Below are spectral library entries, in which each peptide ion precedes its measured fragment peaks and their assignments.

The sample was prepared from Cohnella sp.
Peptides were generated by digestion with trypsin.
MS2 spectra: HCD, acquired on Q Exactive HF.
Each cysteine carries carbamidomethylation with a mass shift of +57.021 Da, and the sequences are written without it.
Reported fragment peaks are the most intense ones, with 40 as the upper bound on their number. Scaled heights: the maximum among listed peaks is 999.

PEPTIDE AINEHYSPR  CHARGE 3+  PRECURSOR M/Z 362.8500
157.134 / 999 "a2"
110.072 / 808 "immonium H"
451.710 / 659 "y7^2+"
175.120 / 629 "y1"
313.653 / 579
129.103 / 568
522.268 / 555 "y4"
120.081 / 453
330.168 / 452 "y5^2+"
303.520 / 323
171.113 / 310
136.076 / 304 "immonium Y"
303.177 / 280
359.203 / 262 "y3"
555.266 / 250
147.113 / 242
508.254 / 241 "y8^2+"
215.648 / 229
659.327 / 226 "y5"
264.650 / 220
130.086 / 209
626.306 / 184
143.118 / 181
529.267 / 177
178.054 / 171
361.183 / 170
217.219 / 169
278.135 / 166
399.680 / 166 "b7-NH3^2+"
385.682 / 157 "y6-H2O^2+"
102.055 / 155 "immonium E"
443.698 / 150
339.404 / 145
495.224 / 145
443.198 / 132 "y7-NH3^2+"
159.113 / 126
265.143 / 125
432.218 / 125
409.209 / 119
381.150 / 117 "NEH internal"
Probability: 99%

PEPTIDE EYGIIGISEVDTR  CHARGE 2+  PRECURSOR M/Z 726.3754
876.443 / 999 "y8"
989.527 / 728 "y9"
350.135 / 395 "b3"
706.336 / 344 "y6"
417.214 / 328
276.167 / 314 "y2"
265.119 / 214 "a2"
463.219 / 202 "b4"
275.103 / 198 "b2-H2O"
435.225 / 197 "a4"
136.076 / 189 "immonium Y"
120.081 / 177
143.118 / 162 "GI-CO internal"
175.120 / 161 "y1"
819.418 / 153 "y7"
445.208 / 153 "b4-H2O"
129.103 / 150
1159.626 / 122 "y11"
110.072 / 108
293.114 / 94 "b2"
303.507 / 90
332.125 / 90 "b3-H2O"
228.134 / 88
619.309 / 82 "y5"
171.113 / 79 "GI internal"
304.130 / 76
621.362 / 72
147.113 / 66
201.124 / 65 "IS internal"
185.166 / 63
983.521 / 62
216.422 / 59
490.264 / 58 "y4"
615.312 / 58 "b6-H2O"
183.150 / 56
548.308 / 56
101.072 / 56
887.457 / 53
185.129 / 53
886.450 / 52
Probability: 99%